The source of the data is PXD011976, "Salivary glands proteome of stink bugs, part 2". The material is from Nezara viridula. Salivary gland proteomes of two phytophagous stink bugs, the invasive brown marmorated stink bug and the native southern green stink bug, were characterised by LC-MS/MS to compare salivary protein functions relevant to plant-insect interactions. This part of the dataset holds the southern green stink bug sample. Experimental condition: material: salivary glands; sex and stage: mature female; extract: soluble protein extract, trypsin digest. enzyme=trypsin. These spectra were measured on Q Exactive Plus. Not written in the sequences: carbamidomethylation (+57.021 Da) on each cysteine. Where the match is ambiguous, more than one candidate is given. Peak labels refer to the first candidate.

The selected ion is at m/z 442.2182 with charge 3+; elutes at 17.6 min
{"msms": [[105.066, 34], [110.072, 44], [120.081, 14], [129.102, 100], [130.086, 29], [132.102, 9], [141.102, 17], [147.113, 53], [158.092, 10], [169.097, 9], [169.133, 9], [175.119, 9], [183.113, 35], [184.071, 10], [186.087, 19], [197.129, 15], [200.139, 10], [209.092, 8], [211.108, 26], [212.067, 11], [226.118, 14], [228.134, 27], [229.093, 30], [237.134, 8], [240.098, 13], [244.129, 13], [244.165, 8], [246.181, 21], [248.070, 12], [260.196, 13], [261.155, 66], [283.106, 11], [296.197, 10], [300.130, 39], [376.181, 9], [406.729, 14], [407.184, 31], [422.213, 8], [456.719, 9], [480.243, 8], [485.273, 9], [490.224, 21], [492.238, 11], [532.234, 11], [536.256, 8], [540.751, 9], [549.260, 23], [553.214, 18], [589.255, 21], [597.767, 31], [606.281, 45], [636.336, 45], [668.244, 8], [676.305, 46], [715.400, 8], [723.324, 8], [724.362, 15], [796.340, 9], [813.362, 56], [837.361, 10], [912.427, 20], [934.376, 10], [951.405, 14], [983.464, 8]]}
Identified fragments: 147.113 (y1 +K), 261.155 (y2 +N), 376.181 (y3 +D), 490.224 (y4 +N), 676.305 (y5 +W), 813.362 (y6 +H), 407.184 (y6 2+), 912.427 (y7 +V), 456.719 (y7 2+), 983.464 (y8 +A), 492.238 (y8 2+), 549.260 (y9 2+ +N), 606.281 (y10 2+ +N), 228.134 (b2 +LN), 129.102 (y1-H2O), 130.086 (y1-NH3), 244.129 (y2-NH3), 796.340 (y6-NH3), 540.751 (y9-NH3 2+), 597.767 (y10-NH3 2+), 211.108 (b2-NH3), 200.139 (a2), 158.092 (int NA-CO), 186.087 (int NA), 229.093 (int NN), 237.134 (int VH), 300.130 (int NNA), 422.213 (int NAVH), 553.214 (int HWND), 110.072 (immonium H)
Shortlist:
* LNNAVHWNDNK | 0.99
PTMs: none
Theoretical neutral mass: 1323.6320 Da
Share of listed intensity explained: 64%
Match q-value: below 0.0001
From protein: Apolipophorin (NEZAVI_LOCUS2652, A0A9P0E3J0)
Position in protein: 1760-1770
Taxon: Nezara viridula
Precursor neutral mass: 1323.633 Da